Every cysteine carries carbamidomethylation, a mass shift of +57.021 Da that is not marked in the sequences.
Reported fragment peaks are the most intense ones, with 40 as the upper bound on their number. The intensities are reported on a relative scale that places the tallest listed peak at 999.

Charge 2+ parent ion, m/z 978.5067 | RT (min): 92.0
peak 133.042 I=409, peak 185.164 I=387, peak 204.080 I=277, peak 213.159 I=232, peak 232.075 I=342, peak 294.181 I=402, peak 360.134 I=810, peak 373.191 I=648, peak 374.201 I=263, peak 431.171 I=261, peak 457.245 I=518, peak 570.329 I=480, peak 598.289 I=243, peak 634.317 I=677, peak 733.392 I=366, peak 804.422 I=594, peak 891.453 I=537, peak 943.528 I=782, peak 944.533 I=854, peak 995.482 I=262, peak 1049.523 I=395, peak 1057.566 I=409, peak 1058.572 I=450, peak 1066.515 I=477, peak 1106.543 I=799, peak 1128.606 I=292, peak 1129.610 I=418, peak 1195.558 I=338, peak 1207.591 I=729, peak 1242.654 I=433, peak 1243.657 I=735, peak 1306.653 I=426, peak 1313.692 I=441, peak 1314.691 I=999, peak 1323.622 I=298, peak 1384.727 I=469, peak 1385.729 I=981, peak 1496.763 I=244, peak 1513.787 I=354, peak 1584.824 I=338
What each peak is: {"294.18": "y2", "457.25": "y3", "570.33": "y4", "733.39": "y5", "943.53": "y7", "1057.57": "y8", "1128.61": "y9", "1242.65": "y10", "1313.69": "y11", "1384.73": "y12", "213.16": "b2", "373.19": "b3", "185.16": "a2", "360.13": "int CAQ", "431.17": "int CAQA", "133.04": "imm(C(cam))", "944.53": "y7 isotope", "1058.57": "y8 isotope"}
Leading candidate: LVCAQAANANPLYLYFK [99%]
Mods: only the fixed ones
Monoisotopic mass: 1954.9975 Da
Precursor error: +0.7 ppm
Backbone bonds with an ion: 12 of 16
Order not fixed by the main ion series: L1-V2, A4-Q5, P11-L12, F16-K17

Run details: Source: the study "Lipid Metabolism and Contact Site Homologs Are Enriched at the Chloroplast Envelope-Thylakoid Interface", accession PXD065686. Sampled organism(s): Lathyrus oleraceus. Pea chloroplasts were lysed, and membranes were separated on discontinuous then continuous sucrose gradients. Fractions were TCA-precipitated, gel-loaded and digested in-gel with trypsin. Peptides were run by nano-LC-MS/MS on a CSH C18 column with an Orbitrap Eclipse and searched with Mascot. Experimental condition: material: chloroplast membrane fraction; extract: sucrose gradient membrane fraction, in-gel tryptic digest. Digested with trypsin. The measurements were made on Orbitrap Eclipse.